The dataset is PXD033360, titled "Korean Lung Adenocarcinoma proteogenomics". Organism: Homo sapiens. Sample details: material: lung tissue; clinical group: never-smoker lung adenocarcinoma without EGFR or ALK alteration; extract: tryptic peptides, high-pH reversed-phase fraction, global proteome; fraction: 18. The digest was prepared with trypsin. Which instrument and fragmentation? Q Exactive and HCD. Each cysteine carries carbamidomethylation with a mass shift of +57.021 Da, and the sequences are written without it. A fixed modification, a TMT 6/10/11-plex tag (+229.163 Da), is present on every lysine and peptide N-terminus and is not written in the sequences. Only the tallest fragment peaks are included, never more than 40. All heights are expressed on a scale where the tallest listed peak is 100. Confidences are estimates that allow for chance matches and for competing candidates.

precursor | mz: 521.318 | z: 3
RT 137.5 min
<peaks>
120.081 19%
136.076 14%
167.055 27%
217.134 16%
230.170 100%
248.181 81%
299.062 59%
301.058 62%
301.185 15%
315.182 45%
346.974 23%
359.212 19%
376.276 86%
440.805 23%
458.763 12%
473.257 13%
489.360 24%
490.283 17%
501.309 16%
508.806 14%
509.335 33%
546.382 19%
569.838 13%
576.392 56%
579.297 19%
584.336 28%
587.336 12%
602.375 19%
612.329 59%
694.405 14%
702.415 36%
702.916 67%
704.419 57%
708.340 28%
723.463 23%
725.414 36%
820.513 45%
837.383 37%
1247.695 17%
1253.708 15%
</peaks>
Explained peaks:
m/z 376.28: y1
m/z 489.36: y2
m/z 576.39: y3
m/z 723.46: y4
m/z 820.51: y5
m/z 602.38: y8++
m/z 359.21: b1
m/z 473.26: b2
m/z 315.18: b3++
m/z 612.33: b3-NH3
m/z 725.41: b4-NH3
m/z 120.08: F immonium
m/z 230.17: intact tag
First choice: ENRLPFSIK (prob. 99%)
Modified residues: only the fixed ones; Calculated monoisotopic mass: 1560.9394 Da; Share of listed intensity explained: 41%; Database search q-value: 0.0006; Protein: Ankyrin-3 (ANK3, Q12955); Species: Homo sapiens